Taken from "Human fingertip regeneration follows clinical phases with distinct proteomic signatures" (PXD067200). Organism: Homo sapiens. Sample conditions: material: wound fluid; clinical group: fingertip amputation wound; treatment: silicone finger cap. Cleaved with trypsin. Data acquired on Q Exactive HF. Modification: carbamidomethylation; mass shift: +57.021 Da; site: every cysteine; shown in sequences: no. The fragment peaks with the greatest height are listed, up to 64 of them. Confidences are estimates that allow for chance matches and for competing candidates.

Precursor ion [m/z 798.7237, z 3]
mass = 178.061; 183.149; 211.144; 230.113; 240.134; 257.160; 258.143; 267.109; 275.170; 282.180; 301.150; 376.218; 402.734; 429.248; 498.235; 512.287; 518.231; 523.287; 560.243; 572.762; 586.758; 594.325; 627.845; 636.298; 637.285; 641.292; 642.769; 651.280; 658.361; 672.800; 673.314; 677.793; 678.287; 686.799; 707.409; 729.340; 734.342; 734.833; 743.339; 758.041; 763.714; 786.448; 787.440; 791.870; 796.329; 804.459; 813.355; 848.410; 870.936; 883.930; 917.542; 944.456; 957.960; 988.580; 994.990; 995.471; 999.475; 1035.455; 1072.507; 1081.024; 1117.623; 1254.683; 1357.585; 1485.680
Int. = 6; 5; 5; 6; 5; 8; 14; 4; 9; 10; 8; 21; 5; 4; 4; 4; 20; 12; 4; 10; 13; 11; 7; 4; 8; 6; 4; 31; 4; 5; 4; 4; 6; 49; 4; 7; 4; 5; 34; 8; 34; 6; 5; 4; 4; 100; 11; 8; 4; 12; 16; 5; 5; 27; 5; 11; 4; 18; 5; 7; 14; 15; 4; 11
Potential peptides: none found
Measured neutral mass: 2393.149 Da